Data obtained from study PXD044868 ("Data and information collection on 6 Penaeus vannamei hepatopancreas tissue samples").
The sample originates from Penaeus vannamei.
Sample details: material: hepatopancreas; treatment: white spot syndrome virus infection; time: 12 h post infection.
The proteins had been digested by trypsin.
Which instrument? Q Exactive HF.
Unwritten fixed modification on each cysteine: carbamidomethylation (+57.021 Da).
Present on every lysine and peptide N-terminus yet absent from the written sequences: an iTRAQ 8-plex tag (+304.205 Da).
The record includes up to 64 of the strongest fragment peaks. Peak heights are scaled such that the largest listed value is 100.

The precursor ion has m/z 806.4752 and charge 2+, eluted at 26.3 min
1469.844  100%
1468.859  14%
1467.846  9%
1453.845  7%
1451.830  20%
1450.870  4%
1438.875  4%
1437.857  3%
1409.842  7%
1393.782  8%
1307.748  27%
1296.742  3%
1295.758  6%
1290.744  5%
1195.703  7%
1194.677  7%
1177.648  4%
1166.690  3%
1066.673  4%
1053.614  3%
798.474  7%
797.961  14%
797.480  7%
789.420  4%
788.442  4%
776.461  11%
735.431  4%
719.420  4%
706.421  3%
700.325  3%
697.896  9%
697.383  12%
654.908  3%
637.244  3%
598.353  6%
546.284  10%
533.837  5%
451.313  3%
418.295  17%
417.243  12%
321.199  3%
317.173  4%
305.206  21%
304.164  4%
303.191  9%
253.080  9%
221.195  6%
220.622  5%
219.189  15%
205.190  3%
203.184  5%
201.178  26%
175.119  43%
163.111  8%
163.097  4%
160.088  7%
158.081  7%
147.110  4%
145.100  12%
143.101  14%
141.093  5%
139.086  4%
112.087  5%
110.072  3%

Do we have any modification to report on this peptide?
No, there is none to report.

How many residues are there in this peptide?
Peptide length = 8 residues.

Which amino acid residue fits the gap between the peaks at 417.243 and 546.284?
The residue matching the gap of 129.041 is glutamate (E), residue mass 129.043.

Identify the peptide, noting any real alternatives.
LSKEEIER [95%]

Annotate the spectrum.
112.087 = Imm-R-NH3; 175.119 = y(1); 304.164 = y(2); 417.243 = y(3); 418.295 = b(1); 533.837 = b(4)^2; 546.284 = y(4); 598.353 = b(5)^2; 654.908 = b(6)^2; 719.420 = b(7)^2; 797.480 = precursor-H2O^2; 797.961 = precursor-NH3^2; 1066.673 = b(4); 1177.648 = y(7)-NH3; 1194.677 = y(7); 1195.703 = b(5); 1409.842 = a(7); 1437.857 = b(7)

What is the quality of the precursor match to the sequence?
Compared with the calculated m/z (806.4799), the error amounts to -5.9 ppm.

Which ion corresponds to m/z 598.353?
The ion observed at m/z 598.353 is b(5)^2. It represents the first 5 residues (LSKEE), charge 2+.